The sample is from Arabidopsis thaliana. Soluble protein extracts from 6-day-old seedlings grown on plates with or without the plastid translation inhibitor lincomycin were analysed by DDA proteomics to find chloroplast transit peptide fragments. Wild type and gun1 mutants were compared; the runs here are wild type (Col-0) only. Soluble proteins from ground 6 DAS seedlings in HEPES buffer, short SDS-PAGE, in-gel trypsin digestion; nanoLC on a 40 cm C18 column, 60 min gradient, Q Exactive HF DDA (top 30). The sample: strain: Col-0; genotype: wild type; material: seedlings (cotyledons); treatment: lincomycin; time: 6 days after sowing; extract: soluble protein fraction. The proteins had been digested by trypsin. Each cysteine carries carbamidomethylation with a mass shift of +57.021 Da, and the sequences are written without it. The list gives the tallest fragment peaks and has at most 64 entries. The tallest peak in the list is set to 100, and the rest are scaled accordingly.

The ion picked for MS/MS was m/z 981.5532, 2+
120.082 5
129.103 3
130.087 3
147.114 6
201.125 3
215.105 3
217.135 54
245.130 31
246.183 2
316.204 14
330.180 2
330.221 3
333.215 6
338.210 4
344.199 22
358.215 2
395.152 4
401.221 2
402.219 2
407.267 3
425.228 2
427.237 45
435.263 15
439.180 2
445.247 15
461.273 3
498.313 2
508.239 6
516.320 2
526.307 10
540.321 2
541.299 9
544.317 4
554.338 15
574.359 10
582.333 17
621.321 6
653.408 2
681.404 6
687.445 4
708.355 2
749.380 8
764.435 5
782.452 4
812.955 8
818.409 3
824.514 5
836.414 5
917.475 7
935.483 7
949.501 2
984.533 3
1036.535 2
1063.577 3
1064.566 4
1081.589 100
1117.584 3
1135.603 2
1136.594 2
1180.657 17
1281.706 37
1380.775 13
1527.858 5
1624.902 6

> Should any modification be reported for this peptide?
Affirmative: cyclisation to pyroglutamate on the N-terminus.

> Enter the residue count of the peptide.
The peptide is 17 residues long.

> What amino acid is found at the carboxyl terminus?
K, lysine.

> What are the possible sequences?
(pyro)-QILPFVTVPCHILQSVK 99%

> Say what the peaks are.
{"F immonium": 120.08, "y1-H2O": 129.10, "y1-NH3": 130.09, "y1": 147.11, "internal VT": 201.13, "internal PF-CO": 217.14, "internal PF": 245.13, "y2": 246.18, "y3": 333.22, "b3": 338.21, "internal PFV": 344.20, "internal LPF": 358.22, "internal PCH": 395.15, "a4": 407.27, "b4": 435.26, "internal PFVT": 445.25, "y4": 461.27, "internal PCHI": 508.24, "y9^2": 541.30, "internal PFVTV": 544.32, "a5": 554.34, "y5": 574.36, "b5": 582.33, "internal PCHIL": 621.32, "a6": 653.41, "b6": 681.40, "y6": 687.45, "internal PCHILQ": 749.38, "y13^2": 764.44, "b7": 782.45, "y14^2": 812.96, "y7": 824.51, "y8": 984.53, "y9-H2O": 1063.58, "y9-NH3": 1064.57, "y9": 1081.59, "y10": 1180.66, "y11": 1281.71, "y12": 1380.78, "y13": 1527.86, "y14": 1624.90}